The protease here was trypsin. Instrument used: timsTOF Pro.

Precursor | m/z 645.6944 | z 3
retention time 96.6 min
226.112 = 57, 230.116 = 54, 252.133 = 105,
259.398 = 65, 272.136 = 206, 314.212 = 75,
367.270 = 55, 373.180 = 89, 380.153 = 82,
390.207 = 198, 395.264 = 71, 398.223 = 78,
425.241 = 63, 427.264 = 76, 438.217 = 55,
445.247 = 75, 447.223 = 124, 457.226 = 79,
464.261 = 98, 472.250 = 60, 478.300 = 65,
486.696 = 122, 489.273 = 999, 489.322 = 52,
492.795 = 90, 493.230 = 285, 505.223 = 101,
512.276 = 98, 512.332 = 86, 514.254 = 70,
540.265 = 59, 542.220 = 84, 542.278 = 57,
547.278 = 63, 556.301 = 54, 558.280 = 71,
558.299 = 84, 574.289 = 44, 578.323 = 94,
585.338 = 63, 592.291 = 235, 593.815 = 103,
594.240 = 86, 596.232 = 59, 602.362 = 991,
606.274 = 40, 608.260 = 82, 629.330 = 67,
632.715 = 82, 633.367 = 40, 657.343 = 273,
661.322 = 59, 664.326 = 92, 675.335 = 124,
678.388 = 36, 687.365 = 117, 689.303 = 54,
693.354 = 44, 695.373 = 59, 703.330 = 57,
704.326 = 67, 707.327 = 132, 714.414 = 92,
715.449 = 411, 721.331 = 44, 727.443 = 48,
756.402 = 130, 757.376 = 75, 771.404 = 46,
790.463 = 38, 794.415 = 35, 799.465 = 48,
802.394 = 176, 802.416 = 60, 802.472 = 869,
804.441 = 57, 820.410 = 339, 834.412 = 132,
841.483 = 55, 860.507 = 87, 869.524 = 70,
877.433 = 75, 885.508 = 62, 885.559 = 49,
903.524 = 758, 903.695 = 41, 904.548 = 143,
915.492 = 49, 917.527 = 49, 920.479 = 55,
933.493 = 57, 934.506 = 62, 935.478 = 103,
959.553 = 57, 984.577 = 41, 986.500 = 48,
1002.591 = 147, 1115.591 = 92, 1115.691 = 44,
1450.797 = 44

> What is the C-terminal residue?
Arginine, R.

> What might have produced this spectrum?
VDLLDTYIVTSIIVTNR
Assignment confidence: 99%

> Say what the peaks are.
272.14 -> y2-NH3+; 373.18 -> y3-NH3+; 390.21 -> y3+; 457.23 -> DLLD internal; 472.25 -> y4-NH3+; 489.27 -> y4+; 492.80 -> y9-H2O++; 493.23 -> LDTY internal; 556.30 -> b5+; 585.34 -> y5-NH3+; 602.36 -> y5+; 657.34 -> b6+; 715.45 -> y6+; 802.39 -> b7-H2O+; 802.47 -> y7+; 804.44 -> y14++; 820.41 -> b7+; 885.51 -> y8-H2O+; 903.52 -> y8+; 915.49 -> b8-H2O+; 933.49 -> b8+; 984.58 -> y9-H2O+; 1002.59 -> y9+; 1115.59 -> b10-H2O+; 1115.69 -> y10+

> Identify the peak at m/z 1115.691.
You are looking at y10+ at m/z 1115.691, which corresponds to the last 10 residues (IVTSIIVTNR), charge 1+.